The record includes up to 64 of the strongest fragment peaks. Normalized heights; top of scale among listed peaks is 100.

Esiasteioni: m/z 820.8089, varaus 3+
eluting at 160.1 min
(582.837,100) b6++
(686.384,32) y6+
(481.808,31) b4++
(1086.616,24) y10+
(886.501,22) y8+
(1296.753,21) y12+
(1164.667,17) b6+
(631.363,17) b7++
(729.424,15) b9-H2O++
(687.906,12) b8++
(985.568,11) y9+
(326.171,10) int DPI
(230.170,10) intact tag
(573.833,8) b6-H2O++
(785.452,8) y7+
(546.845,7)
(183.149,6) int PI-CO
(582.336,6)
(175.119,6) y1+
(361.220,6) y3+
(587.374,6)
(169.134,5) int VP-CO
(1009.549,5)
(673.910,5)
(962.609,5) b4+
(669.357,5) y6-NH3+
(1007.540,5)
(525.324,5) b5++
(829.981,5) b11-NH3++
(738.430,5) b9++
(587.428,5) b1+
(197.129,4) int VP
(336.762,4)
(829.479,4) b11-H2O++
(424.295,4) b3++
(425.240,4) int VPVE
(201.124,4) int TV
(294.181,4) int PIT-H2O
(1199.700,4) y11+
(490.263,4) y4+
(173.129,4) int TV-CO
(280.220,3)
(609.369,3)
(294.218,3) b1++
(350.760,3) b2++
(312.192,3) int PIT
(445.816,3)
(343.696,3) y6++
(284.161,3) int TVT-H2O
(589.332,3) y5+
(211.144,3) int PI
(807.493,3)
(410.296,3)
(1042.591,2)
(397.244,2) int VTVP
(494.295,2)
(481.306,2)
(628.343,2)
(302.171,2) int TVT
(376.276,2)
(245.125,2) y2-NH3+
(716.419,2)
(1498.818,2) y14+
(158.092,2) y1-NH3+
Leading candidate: [TMT6plex]-K[TMT6plex]LFDSDPITVTVPVEVSR
Confidence: high
Chemical formula: C106[13C]8H188N24[15N]2O33
Error: +0.3 ppm
Matched intensity: 87%
Bond coverage: 16 of 17
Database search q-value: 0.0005
Protein match: Clusterin (CLU, P10909)
Precursor neutral mass: 2459.405 Da
Termini: one end was not made by the enzyme
Residues whose order the peaks leave open: V16-S17

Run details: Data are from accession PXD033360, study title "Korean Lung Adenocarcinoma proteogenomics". The biological material was derived from Homo sapiens. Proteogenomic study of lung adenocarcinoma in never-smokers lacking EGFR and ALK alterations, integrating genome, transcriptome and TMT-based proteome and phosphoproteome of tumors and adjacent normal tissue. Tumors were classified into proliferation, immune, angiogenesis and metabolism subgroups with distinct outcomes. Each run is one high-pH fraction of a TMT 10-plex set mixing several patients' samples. Proteins were cut into peptides with trypsin. MS/MS on Q Exactive, fragmentation by HCD.